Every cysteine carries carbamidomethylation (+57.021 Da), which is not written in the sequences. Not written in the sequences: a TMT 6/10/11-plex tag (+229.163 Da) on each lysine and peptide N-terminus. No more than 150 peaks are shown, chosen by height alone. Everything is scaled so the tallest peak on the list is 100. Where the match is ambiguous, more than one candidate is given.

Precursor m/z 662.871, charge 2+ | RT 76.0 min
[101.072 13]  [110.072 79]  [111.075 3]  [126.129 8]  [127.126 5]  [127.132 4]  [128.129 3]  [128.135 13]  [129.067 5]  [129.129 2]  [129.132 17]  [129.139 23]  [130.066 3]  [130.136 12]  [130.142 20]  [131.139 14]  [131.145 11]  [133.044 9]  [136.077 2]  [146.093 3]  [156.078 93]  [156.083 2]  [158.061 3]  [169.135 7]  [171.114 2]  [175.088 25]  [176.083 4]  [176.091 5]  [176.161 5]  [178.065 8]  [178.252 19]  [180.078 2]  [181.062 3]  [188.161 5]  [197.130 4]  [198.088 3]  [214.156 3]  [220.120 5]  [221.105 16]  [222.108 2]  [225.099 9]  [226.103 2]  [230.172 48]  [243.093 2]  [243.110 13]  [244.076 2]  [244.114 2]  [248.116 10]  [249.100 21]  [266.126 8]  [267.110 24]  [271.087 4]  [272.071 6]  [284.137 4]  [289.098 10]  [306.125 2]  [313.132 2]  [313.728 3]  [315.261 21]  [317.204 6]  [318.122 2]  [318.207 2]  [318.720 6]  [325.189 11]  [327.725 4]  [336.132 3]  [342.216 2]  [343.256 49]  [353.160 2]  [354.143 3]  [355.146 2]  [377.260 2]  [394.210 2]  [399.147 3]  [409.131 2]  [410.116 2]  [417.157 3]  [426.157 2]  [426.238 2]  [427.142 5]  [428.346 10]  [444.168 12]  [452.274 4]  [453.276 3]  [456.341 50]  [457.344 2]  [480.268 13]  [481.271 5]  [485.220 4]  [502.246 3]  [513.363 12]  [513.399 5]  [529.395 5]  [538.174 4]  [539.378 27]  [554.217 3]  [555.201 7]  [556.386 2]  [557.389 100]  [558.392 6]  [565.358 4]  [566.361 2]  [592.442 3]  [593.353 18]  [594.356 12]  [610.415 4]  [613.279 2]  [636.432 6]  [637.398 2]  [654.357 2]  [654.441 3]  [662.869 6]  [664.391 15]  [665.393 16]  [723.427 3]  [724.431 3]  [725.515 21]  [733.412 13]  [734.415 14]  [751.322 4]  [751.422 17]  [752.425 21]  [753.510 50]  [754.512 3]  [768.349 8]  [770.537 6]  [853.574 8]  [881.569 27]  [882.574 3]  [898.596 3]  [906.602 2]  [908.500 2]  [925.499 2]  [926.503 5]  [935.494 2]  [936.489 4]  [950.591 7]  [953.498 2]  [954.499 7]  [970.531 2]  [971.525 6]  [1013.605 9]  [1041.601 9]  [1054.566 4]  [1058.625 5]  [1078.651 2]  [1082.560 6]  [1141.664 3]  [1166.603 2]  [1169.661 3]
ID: LITPVQCQH
ID confidence: 99%
Could also be: none close
PTMs: only the fixed ones | Molecular formula: C55[13C]4H98N15[15N]O16S | Theoretical neutral mass: 1323.7172 Da | Explained intensity: 64% | Bonds covered: 8 of 8 | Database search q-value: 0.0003
Ion assignments: 156.078 y1 +H, 284.137 y2 +Q, 444.168 y3 +C, 768.349 y6 +PVQ, 343.256 b1 +L, 456.341 b2 +I, 557.389 b3 +T, 654.441 b4 +P, 753.510 b5 +V, 881.569 b6 +Q, 1041.601 b7 +C, 1169.661 b8 +Q, 266.126 y2-H2O, 267.110 y2-NH3, 426.157 y3-H2O, 427.142 y3-NH3, 554.217 y4-H2O, 555.201 y4-NH3, 751.322 y6-NH3, 539.378 b3-H2O, 636.432 b4-H2O, 315.261 a1, 428.346 a2, 529.395 a3, 725.515 a5, 853.574 a6, 1013.605 a7, 1141.664 a8, 654.357 parent-NH3 2+, 662.869 parent 2+, 169.135 int PV-CO, 197.130 int PV, 289.098 int QC, 325.189 int PVQ, 417.157 int QCQ, 426.238 int TPVQ, 485.220 int PVQC, 613.279 int PVQCQ, 101.072 Q immonium, 110.072 H immonium, 133.044 C(cam) immonium, 230.172 whole tag, 126.129 reporter ion, 127.126 reporter ion, 127.132 reporter ion, 128.129 reporter ion, 128.135 reporter ion, 129.129 reporter ion, 129.132 reporter ion, 129.139 reporter ion, 130.136 reporter ion, 130.142 reporter ion, 131.139 reporter ion, 131.145 reporter ion, 111.075 H immonium 13C, 457.344 b2 13C, 558.392 b3 13C, 754.512 b5 13C, 882.574 b6 13C

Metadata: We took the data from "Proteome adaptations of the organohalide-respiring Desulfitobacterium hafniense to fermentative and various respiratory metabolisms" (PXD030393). The material is from Desulfitobacterium hafniense DCB-2. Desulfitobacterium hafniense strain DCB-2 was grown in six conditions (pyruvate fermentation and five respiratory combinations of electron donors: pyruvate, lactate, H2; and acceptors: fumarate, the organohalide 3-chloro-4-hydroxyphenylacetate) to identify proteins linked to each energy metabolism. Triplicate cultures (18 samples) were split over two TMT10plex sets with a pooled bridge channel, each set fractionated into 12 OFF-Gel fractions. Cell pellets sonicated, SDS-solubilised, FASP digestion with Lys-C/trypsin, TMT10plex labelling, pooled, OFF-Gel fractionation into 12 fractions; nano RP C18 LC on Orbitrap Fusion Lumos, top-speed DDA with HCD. Sample details: strain: DCB-2; material: cells; extract: OFF-Gel peptide fraction; fraction: 10. Protease used: trypsin. Acquired on Orbitrap Fusion Lumos with HCD.